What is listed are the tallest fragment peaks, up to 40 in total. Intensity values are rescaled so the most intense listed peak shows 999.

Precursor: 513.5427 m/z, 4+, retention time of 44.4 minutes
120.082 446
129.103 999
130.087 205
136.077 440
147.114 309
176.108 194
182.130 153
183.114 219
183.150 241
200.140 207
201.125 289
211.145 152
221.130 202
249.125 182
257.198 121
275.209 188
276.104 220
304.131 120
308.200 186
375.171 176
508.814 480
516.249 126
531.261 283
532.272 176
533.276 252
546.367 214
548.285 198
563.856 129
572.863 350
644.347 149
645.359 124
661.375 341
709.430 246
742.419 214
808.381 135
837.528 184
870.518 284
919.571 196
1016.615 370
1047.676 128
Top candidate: KFTGNIM(ox)QVPPLYSALKK
Confidence: high, 90%
Modified residues: oxidation on M7; Mass error: +6.4 ppm
Fragment annotation:
120.082 446 imm F
129.103 999 y1-H2O
130.087 205 y1-NH3
136.077 440 imm Y
147.114 309 y1
176.108 194 ?
182.130 153 ?
183.114 219 ?
183.150 241 int(PL-CO)
200.140 207 ?
201.125 289 ?
211.145 152 int(PL)
221.130 202 int(FT-CO)
249.125 182 int(FT)
257.198 121 y2-H2O
275.209 188 y2
276.104 220 int(M(ox)Q)
304.131 120 ?
308.200 186 int(PPL)
375.171 176 int(NIM(ox))
508.814 480 y9 2+
516.249 126 ?
531.261 283 b5-NH3
532.272 176 ?
533.276 252 ?
546.367 214 y5
548.285 198 b5
563.856 129 ?
572.863 350 ?
644.347 149 b6-NH3
645.359 124 ?
661.375 341 b6
709.430 246 y6
742.419 214 ?
808.381 135 ?
837.528 184 ?
870.518 284 ?
919.571 196 y8
1016.615 370 y9
1047.676 128 ?

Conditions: Taxon: Homo sapiens. MS/MS fragmentation: HCD.